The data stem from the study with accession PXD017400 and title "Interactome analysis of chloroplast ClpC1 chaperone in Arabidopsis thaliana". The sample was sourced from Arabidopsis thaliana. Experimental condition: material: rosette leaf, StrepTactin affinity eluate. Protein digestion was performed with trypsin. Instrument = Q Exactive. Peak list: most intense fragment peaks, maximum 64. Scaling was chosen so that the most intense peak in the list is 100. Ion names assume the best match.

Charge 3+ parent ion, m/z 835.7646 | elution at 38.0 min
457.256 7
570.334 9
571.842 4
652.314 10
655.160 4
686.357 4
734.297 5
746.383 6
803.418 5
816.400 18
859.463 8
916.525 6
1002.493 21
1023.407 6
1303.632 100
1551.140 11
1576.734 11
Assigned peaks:
457.256 → y4+
570.334 → y5+ +I
816.400 → y7+ +MD
1303.632 → y11+
652.314 → y11++
859.463 → b9+
734.297 → int(PGFWMD)
Candidates, best first:
* IAAAQGLYAMVLPGFWMDIGQPR: 0.90
PTMs: none; Elemental formula: C116H177N29O29S2; Bond coverage: 5 of 22; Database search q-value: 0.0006; Organism: Arabidopsis thaliana; Order taken from the database: I1-A9, M10-L12, P13-W16, M17-D18, G20-R23